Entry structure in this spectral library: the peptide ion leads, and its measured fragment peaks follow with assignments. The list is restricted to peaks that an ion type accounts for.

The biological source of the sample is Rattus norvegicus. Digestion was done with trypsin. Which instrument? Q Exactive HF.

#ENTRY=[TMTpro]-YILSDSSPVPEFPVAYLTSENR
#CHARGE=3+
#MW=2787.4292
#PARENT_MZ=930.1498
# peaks
	120.081 / 5 imm F
	169.133 / 18 int(PV-CO)
	175.119 / 3 y(1)+
	197.128 / 8 int(PV)
	199.107 / 13 int(PE-CO)
	203.066 / 3 int(SD)
	227.102 / 39 int(PE)
	268.165 / 6 int(PVA)
	289.162 / 6 y(2)+
	374.171 / 14 int(PEF)
	431.228 / 4 int(PVAY)
	468.277 / 19 b(1)+
	505.236 / 5 y(4)+
	581.361 / 38 b(2)+
	606.284 / 10 y(5)+
	694.445 / 43 b(3)+
	719.367 / 12 y(6)+
	763.467 / 5 b(4)-H2O+
	781.477 / 16 b(4)+
	878.493 / 4 b(5)-H2O+
	882.430 / 23 y(7)+
	896.503 / 25 b(5)+
	953.467 / 28 y(8)+
	965.526 / 10 b(6)-H2O+
	983.536 / 15 b(6)+
	1042.574 / 7 a(7)+
	1070.568 / 34 b(7)+
	1132.566 / 4 y(10)-NH3+
	1149.589 / 100 y(10)+
	1238.695 / 7 a(9)+
	1266.689 / 22 b(9)+
	1296.657 / 27 y(11)+
	1425.700 / 8 y(12)+
	1505.731 / 4 y(13)-NH3+
	1522.752 / 82 y(13)+
	1718.874 / 6 y(15)+
Confidence: 99%

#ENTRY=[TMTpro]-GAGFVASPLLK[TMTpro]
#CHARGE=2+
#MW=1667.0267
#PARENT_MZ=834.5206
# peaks
	305.214 / 11 intact tag
	362.236 / 6 b(1)+
	433.273 / 8 b(2)+
	451.320 / 28 y(1)+
	490.296 / 6 b(3)+
	564.403 / 14 y(2)+
	609.368 / 9 a(4)+
	637.362 / 24 b(4)+
	708.436 / 5 a(5)+
	736.431 / 28 b(5)+
	774.540 / 46 y(4)+
	807.468 / 28 b(6)+
	861.572 / 22 y(5)+
	866.505 / 5 a(7)+
	876.489 / 8 b(7)-H2O+
	894.499 / 33 b(7)+
	932.609 / 17 y(6)+
	1031.678 / 6 y(7)+
	1076.641 / 4 a(9)+
	1104.636 / 14 b(9)+
	1217.720 / 10 b(10)+
	1235.766 / 5 y(9)+
	1668.032 / 100 precursor+
Confidence: 99%

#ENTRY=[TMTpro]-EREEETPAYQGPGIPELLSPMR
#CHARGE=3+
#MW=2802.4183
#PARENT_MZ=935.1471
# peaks
	136.076 / 10 imm Y
	155.081 / 6 int(GP)
	175.119 / 5 y(1)+
	227.102 / 5 int(PE)
	490.244 / 6 y(4)+
	603.328 / 6 y(5)+
	716.412 / 13 y(6)+
	845.455 / 5 y(7)+
	942.507 / 100 y(8)+
	977.485 / 8 b(5)+
	1034.504 / 5 y(19)-NH3++
	1050.538 / 5 a(6)+
	1078.533 / 12 b(6)+
	1112.613 / 8 y(10)+
	1209.666 / 24 y(11)+
	1218.628 / 14 a(8)+
	1246.623 / 33 b(8)+
	1266.688 / 36 y(12)+
	1377.724 / 6 y(13)-NH3+
	1381.695 / 18 a(9)+
	1394.747 / 10 y(13)+
	1409.686 / 29 b(9)+
	1509.750 / 14 a(10)+
	1537.745 / 35 b(10)+
	1594.766 / 33 b(11)+
	1730.816 / 6 b(13)-H2O+
	1748.840 / 30 b(13)+
	1833.928 / 15 a(14)+
	1861.924 / 10 b(14)+
	2803.415 / 33 precursor+
Confidence: 99%

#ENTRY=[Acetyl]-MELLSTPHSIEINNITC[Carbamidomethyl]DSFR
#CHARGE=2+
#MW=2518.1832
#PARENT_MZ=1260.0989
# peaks
	110.071 / 14 imm H
	146.063 / 14 a(1)+
	174.058 / 42 b(1)+
	175.119 / 11 y(1)+
	207.124 / 11 int(PH-CO)
	235.119 / 35 int(PH)
	303.101 / 95 b(2)+
	322.151 / 7 int(PHS)
	388.189 / 17 a(3)+
	409.219 / 37 y(3)+
	416.184 / 100 b(3)+
	529.268 / 25 b(4)+
	564.277 / 10 int(PHSIE)
	598.290 / 14 b(5)-H2O+
	684.276 / 9 y(5)+
	785.324 / 26 y(6)+
	898.407 / 11 y(7)+
	1012.449 / 15 y(8)+
	1038.491 / 8 b(9)+
	1126.493 / 36 y(9)+
	1239.578 / 31 y(10)+
	1280.620 / 8 b(11)+
	1351.602 / 7 y(11)-NH3+
	1368.620 / 45 y(11)+
	1481.703 / 29 y(12)+
	1551.721 / 11 y(13)-NH3+
	1688.781 / 11 y(14)-NH3+
	1785.832 / 23 y(15)-NH3+
Confidence: 99%

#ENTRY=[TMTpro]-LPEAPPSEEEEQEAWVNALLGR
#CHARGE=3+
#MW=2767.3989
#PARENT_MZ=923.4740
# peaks
	159.092 / 7 imm W
	175.119 / 7 y(1)+
	232.140 / 14 y(2)+
	258.108 / 7 int(EQ)
	305.214 / 6 intact tag
	345.224 / 10 y(3)+
	390.303 / 11 a(1)+
	418.298 / 63 b(1)+
	458.308 / 6 y(4)+
	540.228 / 11 int(PPSEE)
	643.389 / 20 y(6)+
	644.394 / 37 b(3)+
	669.273 / 12 int(PPSEEE)
	687.436 / 9 a(4)+
	715.431 / 100 b(4)+
	742.457 / 28 y(7)+
	928.536 / 41 y(8)+
	999.573 / 38 y(9)+
	1128.616 / 24 y(10)+
	1254.655 / 6 b(9)+
	1256.672 / 15 y(11)+
	1385.717 / 9 y(12)+
	1769.839 / 8 b(13)+
	2035.966 / 6 y(18)-H2O+
	2053.983 / 11 y(18)+
Confidence: 99%

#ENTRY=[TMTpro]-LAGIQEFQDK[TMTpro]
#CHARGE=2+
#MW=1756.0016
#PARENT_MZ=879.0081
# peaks
	305.214 / 14 intact tag
	390.303 / 11 a(1)+
	418.298 / 29 b(1)+
	451.320 / 26 y(1)+
	489.335 / 17 b(2)+
	546.357 / 18 b(3)+
	566.346 / 13 y(2)+
	631.446 / 8 a(4)+
	659.441 / 18 b(4)+
	677.378 / 3 y(3)-NH3+
	694.405 / 12 y(3)+
	787.499 / 16 b(5)+
	841.473 / 17 y(4)+
	916.542 / 19 b(6)+
	970.516 / 10 y(5)+
	1035.615 / 3 a(7)+
	1063.610 / 10 b(7)+
	1098.575 / 15 y(6)+
	1191.668 / 9 b(8)+
	1211.659 / 4 y(7)+
	1268.682 / 13 y(8)+
	1306.696 / 20 b(9)+
	1339.718 / 18 y(9)+
	1757.007 / 100 precursor+
Confidence: 99%